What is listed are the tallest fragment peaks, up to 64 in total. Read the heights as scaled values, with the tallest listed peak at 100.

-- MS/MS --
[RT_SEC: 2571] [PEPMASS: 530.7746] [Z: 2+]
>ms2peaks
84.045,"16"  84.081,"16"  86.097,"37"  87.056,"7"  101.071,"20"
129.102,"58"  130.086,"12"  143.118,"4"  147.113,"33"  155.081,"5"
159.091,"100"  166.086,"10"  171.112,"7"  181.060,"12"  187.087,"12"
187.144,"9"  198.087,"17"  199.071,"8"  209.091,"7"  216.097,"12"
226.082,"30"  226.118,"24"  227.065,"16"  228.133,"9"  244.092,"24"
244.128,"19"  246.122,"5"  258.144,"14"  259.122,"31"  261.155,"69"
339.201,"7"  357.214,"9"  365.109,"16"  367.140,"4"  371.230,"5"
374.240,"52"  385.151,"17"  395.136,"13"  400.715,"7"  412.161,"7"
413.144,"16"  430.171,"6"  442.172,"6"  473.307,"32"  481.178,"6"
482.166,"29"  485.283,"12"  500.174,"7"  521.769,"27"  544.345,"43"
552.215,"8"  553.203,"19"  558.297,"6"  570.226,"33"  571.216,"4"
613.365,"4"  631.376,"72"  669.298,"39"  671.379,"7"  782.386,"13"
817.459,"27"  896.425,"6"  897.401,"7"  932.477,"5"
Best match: QDWSAVLNK
Confidence in the match: 99%
Monoisotopic mass: 1059.5349 Da
Mass error: -0.2 ppm
Share of listed intensity explained: 76%
Protein match: NmrA-like domain-containing protein (SMACR_07463, A0A8S8ZD97)
Protein's organism: Sordaria macrospora
Neutral mass: 1059.535 Da
Peak annotations: imm(Q-NH3) 84.045, imm(K-NH3) 84.081, imm(L/I) 86.097, imm(N) 87.056, a(1) 101.071, y(1)-H2O 129.102, y(1)-NH3 130.086, internal-AV-CO 143.118, y(1) 147.113, imm(W) 159.091, internal-AV 171.112, a(2) 216.097, b(2)-H2O 226.082, b(2)-NH3 227.065, internal-LN 228.133, b(2) 244.092, y(2)-NH3 244.128, internal-SAV 258.144, y(2) 261.155, y(3)-NH3 357.214, internal-SAVL 371.230, y(3) 374.240, y(7)-NH3^2 400.715, b(3)-H2O 412.161, b(3)-NH3 413.144, b(3) 430.171, y(4) 473.307, b(4)-NH3 500.174, parent-H2O^2 521.769, y(5) 544.345, b(5)-H2O 570.226, b(5)-NH3 571.216, y(6)-H2O 613.365, y(6) 631.376, b(6)-H2O 669.298, b(7)-H2O 782.386, y(7) 817.459, b(8)-H2O 896.425, b(8)-NH3 897.401, y(8) 932.477

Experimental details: Material from Sordaria macrospora was analysed. Sample details: strain: R19027 (wild type); genotype: wild type; genome: PRJNA391581; material: mycelium; time: 7 days; medium: BMM liquid medium; method: trypsin digestion, pH 8. Peptides were produced with trypsin as the protease.